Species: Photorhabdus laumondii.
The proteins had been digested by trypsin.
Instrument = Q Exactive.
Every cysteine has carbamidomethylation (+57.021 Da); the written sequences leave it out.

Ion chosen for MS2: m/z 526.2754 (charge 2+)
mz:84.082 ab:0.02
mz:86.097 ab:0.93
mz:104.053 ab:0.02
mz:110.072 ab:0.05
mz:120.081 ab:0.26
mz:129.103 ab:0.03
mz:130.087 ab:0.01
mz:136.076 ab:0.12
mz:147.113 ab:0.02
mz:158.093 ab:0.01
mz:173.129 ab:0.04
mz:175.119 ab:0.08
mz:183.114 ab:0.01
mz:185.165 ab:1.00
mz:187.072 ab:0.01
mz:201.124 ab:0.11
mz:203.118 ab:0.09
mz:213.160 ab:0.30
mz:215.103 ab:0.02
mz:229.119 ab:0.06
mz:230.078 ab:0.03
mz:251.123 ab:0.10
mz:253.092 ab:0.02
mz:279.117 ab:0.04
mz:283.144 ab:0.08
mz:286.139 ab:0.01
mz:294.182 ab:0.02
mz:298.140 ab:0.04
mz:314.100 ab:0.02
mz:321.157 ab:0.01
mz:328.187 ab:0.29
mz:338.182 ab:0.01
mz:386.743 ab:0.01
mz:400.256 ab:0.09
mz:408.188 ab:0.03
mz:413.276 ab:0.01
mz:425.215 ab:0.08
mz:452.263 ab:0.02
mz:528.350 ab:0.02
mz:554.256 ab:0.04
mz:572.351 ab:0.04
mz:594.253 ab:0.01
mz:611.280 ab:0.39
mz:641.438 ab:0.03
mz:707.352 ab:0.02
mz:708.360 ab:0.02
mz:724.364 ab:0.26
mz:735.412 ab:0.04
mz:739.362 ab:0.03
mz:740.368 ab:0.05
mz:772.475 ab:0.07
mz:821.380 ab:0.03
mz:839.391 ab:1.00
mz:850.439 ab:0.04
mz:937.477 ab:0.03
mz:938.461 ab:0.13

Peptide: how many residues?
9 amino acid residues.

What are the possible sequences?
LVDLGESYR, very high

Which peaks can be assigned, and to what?
86.097 is Imm-L/I, 136.076 is Imm-Y, 158.093 is y1-NH3, 175.119 is y1, 185.165 is a2, 187.072 is internal GE, 213.160 is b2, 215.103 is internal VD, 229.119 is internal DL, 286.139 is internal DLG, 321.157 is y2-NH3, 328.187 is b3, 338.182 is y2, 408.188 is y3-NH3, 425.215 is y3, 554.256 is y4, 594.253 is y5-NH3, 611.280 is y5, 724.364 is y6, 821.380 is y7-H2O, 839.391 is y7, 938.461 is y8
Looks chimeric with: LSDYGVQLR/2 at m/z 525.78, with 201.124 is b2, 572.351 is y5, 735.412 is y6, 850.439 is y7, 937.477 is y8